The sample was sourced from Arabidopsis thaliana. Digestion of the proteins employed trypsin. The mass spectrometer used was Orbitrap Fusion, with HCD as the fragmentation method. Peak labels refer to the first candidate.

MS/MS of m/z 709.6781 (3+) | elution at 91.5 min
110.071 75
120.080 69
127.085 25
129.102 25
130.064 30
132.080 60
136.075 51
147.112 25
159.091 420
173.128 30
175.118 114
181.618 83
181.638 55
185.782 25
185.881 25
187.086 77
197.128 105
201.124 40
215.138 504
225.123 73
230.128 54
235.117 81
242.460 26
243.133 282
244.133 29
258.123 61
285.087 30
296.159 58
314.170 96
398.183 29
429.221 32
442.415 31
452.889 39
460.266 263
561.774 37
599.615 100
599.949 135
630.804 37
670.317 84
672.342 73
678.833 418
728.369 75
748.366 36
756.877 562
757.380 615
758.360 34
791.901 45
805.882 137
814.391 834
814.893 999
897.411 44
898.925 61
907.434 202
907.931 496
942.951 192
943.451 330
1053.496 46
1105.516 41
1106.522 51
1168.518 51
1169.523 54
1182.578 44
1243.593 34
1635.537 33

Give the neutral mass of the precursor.
Subtract 1.00728 from the m/z and multiply the result by 3: 2126.012 Da.

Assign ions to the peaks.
{"y(1) +R": 175.118, "y(3) +VW": 460.266, "y(5) +PD": 672.342, "y(8)²⁺ +YMR": 561.774, "y(10)²⁺ +PH": 678.833, "y(11)²⁺ +V": 728.369, "y(12)²⁺ +G": 756.877, "y(13)²⁺ +N[Deamidated]": 814.391, "y(14)²⁺ +W": 907.434, "y(15)²⁺ +A": 942.951, "b(2) +EL": 243.133, "b(3) +A": 314.170, "y(8)-NH3": 1105.516, "y(10)-NH3²⁺": 670.317, "y(12)-NH3²⁺": 748.366, "y(13)-NH3²⁺": 805.882, "y(14)-NH3²⁺": 898.925, "b(2)-H2O": 225.123, "b(3)-H2O": 296.159, "a(2)": 215.138, "VP internal": 197.128, "AW-CO internal": 230.128, "PH internal": 235.117, "AW internal": 258.123, "PHY internal": 398.183, "immonium H": 110.071, "immonium Y": 136.075, "immonium W": 159.091, "y(12)²⁺ M+1": 757.380, "y(13)²⁺ M+1": 814.893, "y(15)²⁺ M+1": 943.451, "y(8)-NH3 M+1": 1106.522}

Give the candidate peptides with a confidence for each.
ELAWN[Deamidated]GVPHYMRPDVWR
Assignment confidence: firm, 99%
Runners-up: none close

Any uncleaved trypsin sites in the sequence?
Zero missed sites.

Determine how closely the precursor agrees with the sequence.
Since the calculated m/z is 709.6791, the error works out to -1.5 ppm.

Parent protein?
(thale cress) hypothetical protein (At2g30710, A0A178VNP5), residues 138 to 154.

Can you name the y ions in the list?
y1, y3, y5, y8, y10, y11, y12, y13, y14 and y15.